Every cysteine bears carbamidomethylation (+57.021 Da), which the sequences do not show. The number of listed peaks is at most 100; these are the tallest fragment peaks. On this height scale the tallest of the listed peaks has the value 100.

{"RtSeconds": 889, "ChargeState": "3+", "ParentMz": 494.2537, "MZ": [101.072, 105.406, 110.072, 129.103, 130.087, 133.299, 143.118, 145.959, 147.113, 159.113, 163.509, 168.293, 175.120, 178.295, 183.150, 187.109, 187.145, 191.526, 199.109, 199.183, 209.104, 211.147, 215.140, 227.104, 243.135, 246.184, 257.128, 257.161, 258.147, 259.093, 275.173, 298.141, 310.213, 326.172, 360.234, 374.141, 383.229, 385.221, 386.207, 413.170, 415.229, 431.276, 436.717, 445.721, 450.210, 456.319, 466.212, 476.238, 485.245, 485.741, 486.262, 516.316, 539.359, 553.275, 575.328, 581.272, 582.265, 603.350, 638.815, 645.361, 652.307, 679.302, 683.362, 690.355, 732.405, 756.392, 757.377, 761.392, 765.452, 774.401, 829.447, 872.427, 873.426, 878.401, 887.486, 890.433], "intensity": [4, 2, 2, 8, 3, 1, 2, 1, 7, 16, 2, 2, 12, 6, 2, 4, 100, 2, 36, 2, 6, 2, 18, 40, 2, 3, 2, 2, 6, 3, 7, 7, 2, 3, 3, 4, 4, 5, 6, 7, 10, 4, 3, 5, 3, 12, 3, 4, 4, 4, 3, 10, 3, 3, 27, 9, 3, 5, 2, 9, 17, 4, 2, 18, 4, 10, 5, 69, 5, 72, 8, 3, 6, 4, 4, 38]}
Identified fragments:
652.307  b7
159.113  a2
456.319  y4
415.229  y7^2
581.272  b6
829.447  y7
129.103  y1-18
147.113  y1
258.147  b3
765.452  y7-64
603.350  y5
878.401  b9
732.405  y6
383.229  y7-64^2
187.109  b2
130.087  y1-17
539.359  y5-64
246.184  y2
553.275  a6
110.072  imm. H
638.815  y12-18^2
Candidates, best first: {"SVAHGQ[Deamidated]APEM[Oxidation]PLVK": "95%"}
Modifications: deamidation on Q6 and oxidation on M10 | Monoisotopic mass: 1479.7392 Da | Explained intensity: 18% | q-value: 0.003 | Protein: Lysine-rich nucleolar protein 1 (KNOP1, Q1ED39) | Location: 52-65 | Order taken from the database: S1-V2, H4-Q6, P11-L12

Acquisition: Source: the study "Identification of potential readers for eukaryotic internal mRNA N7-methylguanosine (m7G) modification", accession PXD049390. This sample is of Homo sapiens origin. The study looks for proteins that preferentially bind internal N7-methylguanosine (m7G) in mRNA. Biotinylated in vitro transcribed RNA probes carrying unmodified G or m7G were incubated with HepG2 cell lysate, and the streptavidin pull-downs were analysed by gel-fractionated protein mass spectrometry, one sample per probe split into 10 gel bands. Experimental condition: strain: HepG2; material: cell lysate; extract: biotinylated RNA probe streptavidin pull-down; fraction: gel band 05. Enzyme used for proteolysis: trypsin. The mass spectrometer used for acquisition was Orbitrap Fusion Lumos.